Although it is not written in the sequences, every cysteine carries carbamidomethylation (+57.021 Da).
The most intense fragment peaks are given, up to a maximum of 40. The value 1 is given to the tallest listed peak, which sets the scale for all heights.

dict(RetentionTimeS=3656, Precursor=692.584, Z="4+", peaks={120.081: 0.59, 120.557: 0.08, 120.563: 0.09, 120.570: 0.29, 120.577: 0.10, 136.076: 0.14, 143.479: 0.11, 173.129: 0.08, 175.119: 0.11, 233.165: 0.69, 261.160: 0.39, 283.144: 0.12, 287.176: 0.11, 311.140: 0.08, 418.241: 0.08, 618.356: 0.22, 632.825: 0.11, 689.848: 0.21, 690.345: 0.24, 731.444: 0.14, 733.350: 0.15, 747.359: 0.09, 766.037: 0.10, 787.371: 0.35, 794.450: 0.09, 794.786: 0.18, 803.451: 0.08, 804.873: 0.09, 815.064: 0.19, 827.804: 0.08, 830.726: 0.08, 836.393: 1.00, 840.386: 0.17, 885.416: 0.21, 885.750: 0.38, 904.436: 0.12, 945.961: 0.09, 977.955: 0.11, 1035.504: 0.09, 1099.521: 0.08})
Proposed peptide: LFFYEIM[Oxidation]KADDNPDRDW[Trp->Kynurenin]FGVIR (moderate, 75%)
Fragment annotation:
y20+++	836.393
a2+	233.165
imm(F)	120.081
b2+	261.160
y21+++ M+1	885.750
y19+++	787.371
y11++ M+1	690.345
y21+++	885.416
y11++	689.848
y14++	840.386
imm(Y)	136.076
y15++	904.436
int(FY-CO)	283.144
y16++	977.955
y1+	175.119
y10++	632.825
y13++	804.873
y16-CH4SO++	945.961
y12++	747.359
int(FY)	311.140

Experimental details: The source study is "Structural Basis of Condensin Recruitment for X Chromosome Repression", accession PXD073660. Species of origin: Caenorhabditis elegans. Digest: trypsin. Acquired on Orbitrap Ascend.